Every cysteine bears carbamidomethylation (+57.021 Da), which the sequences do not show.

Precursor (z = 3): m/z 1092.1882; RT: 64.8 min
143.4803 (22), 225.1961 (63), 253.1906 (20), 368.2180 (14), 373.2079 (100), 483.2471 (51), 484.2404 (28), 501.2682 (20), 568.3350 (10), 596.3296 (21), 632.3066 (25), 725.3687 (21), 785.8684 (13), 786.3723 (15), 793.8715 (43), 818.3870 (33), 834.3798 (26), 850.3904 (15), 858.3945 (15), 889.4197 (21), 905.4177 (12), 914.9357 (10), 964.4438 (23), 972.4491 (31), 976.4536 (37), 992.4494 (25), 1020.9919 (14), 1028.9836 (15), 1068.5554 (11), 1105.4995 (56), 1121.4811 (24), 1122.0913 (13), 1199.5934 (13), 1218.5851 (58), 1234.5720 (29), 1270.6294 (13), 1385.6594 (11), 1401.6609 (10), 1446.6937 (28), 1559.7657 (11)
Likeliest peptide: [Delta:H(2)C(2)]-IIDDLENKTM[Oxidation]ADNAELDIIESAWMQPEK (confidence 0.85)
PTMs: an acetaldehyde adduct on the N-terminus and oxidation on M10
Calculated monoisotopic mass: 3273.5421 Da
Error: +0.2 ppm
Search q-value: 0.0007
Stretches of unproven order: I1-I2, N7-T9, M10-D12, N13-A14, P26-K28
Fragment matches:
| m/z | ion |
|---|---|
| 373.2079 | y3+ |
| 501.2682 | y4+ |
| 632.3066 | y5+ |
| 818.3870 | y6+ |
| 889.4197 | y7+ |
| 976.4536 | y8+ |
| 1105.4995 | y9+ |
| 1218.5851 | y10+ |
| 1446.6937 | y12+ |
| 1559.7657 | y13+ |
| 253.1906 | b2+ |
| 368.2180 | b3+ |
| 483.2471 | b4+ |
| 596.3296 | b5+ |
| 725.3687 | b6+ |
| 1068.5554 | b9+ |
| 1401.6609 | b12+ |
| 793.8715 | b14++ |
| 858.3945 | b15++ |
| 914.9357 | b16++ |
| 972.4491 | b17++ |
| 1028.9836 | b18++ |
| 484.2404 | y4-NH3+ |
| 225.1961 | a2+ |
| 568.3350 | a5+ |

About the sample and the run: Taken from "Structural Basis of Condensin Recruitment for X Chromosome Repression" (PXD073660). The sample material stems from Caenorhabditis elegans. Protease: trypsin. These spectra were measured on Orbitrap Ascend.